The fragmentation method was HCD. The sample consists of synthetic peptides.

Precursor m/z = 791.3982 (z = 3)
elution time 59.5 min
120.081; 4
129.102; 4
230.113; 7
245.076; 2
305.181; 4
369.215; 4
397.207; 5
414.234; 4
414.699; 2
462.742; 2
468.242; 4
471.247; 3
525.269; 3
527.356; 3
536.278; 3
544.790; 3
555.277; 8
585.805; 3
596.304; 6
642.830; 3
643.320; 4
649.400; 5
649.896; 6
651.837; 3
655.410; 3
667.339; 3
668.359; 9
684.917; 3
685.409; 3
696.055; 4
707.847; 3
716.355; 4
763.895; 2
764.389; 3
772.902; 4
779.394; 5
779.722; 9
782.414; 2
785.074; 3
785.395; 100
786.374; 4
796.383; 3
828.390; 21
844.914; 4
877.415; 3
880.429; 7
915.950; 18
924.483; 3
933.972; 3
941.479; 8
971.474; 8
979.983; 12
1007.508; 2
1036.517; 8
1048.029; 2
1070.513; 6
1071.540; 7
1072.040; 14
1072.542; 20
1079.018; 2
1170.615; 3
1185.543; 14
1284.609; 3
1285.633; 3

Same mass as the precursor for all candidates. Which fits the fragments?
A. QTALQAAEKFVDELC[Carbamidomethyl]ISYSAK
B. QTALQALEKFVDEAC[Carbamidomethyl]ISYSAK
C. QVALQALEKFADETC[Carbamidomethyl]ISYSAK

A - QTALQAAEKFVDELC[Carbamidomethyl]ISYSAK. Matched b and y ion counts: 22 for A, 14 for B and 7 for C.

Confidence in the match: confident, 99%
Interpreted peaks:
305.181: y3+
468.242: y4+
555.277: y5+
668.359: y6+
828.390: y7+
414.699: y7++
941.479: y8+
1070.513: y9+
1185.543: y10+
1284.609: y11+
844.914: y14++
880.429: y15++
915.950: y16++
979.983: y17++
1036.517: y18++
1072.040: y19++
230.113: b2+
414.234: b4+
544.790: b10++
651.837: b12++
716.355: b13++
772.902: b14++
129.102: y1-H2O+
971.474: y17-NH3++
397.207: b4-NH3+
525.269: b5-NH3+
596.304: b6-NH3+
667.339: b7-NH3+
796.383: b8-NH3+
924.483: b9-NH3+
462.742: b9-NH3++
1071.540: b10-NH3+
536.278: b10-NH3++
1170.615: b11-NH3+
585.805: b11-NH3++
1285.633: b12-NH3+
642.830: b12-H2O++
643.320: b12-NH3++
707.847: b13-NH3++
763.895: b14-H2O++
764.389: b14-NH3++
785.395: precursor-H2O+++
245.076: internal DE
120.081: immonium F
1072.542: y19++ iso1